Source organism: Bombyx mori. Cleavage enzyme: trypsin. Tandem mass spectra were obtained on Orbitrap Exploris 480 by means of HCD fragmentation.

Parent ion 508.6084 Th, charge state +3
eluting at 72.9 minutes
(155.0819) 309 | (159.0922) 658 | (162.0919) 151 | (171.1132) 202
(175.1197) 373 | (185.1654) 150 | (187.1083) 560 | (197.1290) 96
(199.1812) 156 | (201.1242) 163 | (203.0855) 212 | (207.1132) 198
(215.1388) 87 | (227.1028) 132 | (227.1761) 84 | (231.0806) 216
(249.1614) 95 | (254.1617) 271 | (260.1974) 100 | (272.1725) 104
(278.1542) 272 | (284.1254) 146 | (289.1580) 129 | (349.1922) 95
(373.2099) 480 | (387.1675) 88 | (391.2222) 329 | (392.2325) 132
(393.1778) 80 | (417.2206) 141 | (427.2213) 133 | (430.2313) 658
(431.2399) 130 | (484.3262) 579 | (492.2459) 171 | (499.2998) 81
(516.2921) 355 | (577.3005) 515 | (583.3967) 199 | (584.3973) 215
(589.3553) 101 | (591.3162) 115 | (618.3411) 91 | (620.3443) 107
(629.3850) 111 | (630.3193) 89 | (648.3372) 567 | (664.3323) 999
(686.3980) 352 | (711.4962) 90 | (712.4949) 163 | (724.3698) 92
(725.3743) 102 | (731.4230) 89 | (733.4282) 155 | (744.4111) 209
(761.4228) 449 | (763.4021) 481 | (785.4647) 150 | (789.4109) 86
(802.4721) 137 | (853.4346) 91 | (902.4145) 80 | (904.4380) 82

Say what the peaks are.
187.1083 is y3++, 284.1254 is internal GPE, 373.2099 is y3, 430.2313 is y4, 492.2459 is b4, 577.3005 is y5, 591.3162 is b5, 620.3443 is a6, 648.3372 is b6, 664.3323 is y6, 733.4282 is a7, 761.4228 is b7, 763.4021 is y7

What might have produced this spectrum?
KYEAVGIVSFGPEK
Match confidence: almost certain, 99%
Not ruled out: -

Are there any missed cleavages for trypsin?
missed=1; after K1.